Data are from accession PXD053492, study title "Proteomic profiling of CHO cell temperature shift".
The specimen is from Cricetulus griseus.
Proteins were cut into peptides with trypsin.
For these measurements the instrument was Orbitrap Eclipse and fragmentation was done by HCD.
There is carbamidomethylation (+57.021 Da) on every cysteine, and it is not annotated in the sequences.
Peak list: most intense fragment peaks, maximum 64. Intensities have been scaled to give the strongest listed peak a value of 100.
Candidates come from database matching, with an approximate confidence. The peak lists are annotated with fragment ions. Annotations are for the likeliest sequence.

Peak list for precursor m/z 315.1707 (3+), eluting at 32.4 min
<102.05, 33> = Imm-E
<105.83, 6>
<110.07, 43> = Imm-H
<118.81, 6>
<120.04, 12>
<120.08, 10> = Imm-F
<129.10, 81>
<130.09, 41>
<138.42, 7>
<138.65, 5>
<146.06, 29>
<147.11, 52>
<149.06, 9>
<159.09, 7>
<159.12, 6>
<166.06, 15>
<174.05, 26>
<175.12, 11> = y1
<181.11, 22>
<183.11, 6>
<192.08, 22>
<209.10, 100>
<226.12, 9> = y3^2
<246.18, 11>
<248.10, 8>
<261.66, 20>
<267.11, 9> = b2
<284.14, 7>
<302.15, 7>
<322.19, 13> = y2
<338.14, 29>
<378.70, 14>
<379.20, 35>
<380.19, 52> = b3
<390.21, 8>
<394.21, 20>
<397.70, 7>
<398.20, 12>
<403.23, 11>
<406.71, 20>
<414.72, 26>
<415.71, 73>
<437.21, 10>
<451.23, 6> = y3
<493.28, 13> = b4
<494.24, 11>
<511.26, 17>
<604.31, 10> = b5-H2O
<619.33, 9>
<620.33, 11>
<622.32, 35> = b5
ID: HELIEFR 0.90
Modified residues: none; Theoretical neutral mass: 942.4923 Da; Bond coverage: 5 of 6; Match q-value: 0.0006; Measured neutral mass: 942.490 Da; Residues whose order the peaks leave open: H1-E2